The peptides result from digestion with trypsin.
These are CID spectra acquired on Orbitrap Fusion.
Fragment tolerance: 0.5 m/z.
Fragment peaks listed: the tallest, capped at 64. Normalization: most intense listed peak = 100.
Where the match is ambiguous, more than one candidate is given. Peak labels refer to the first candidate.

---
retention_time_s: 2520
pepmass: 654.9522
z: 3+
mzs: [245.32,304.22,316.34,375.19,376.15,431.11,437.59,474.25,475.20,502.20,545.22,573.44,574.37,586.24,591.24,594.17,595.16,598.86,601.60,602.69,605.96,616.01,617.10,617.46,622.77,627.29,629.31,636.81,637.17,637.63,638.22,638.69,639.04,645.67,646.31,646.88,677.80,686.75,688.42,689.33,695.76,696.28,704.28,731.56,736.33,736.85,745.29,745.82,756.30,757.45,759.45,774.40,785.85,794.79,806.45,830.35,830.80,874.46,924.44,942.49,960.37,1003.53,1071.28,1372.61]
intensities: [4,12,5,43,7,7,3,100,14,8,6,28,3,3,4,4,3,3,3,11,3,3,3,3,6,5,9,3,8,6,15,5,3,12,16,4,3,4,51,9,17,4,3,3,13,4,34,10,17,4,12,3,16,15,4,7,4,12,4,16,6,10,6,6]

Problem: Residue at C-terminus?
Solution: R = arginine.

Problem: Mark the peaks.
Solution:
- 304.22: y2 +ER
- 375.19: y3 +A
- 474.25: y4 +V
- 573.44: y5 +V
- 688.42: y6 +D
- 759.45: y7 +A
- 874.46: y8 +D
- 1003.53: y9 +E
- 502.20: y9++
- 774.40: b6
- 960.37: b8 +GE
- 545.22: b9++ +E
- 602.69: b10++ +D
- 638.22: b11++ +A
- 695.76: b12++ +D
- 745.29: b13++ +V
- 794.79: b14++ +V
- 830.35: b15++ +A
- 627.29: b5-H2O
- 756.30: b6-H2O
- 942.49: b8-H2O
- 629.31: b11-H2O++
- 1372.61: b12-H2O
- 736.33: b13-H2O++
- 785.85: b14-H2O++
- 376.15: y3 isotope
- 475.20: y4 isotope
- 574.37: y5 isotope
- 689.33: y6 isotope
- 757.45: b6-H2O isotope

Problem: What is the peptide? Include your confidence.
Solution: EETREEGEEDADVVAER
Estimated probability: 99%

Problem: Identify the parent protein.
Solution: ABC transporter domain-containing protein (AB1Y20_000011, A0AB34K776), residues 1298 to 1314.

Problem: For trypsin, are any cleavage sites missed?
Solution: 1, C-terminal to R4.

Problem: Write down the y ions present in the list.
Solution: y2, y3, y4, y5, y6, y7, y8 and y9.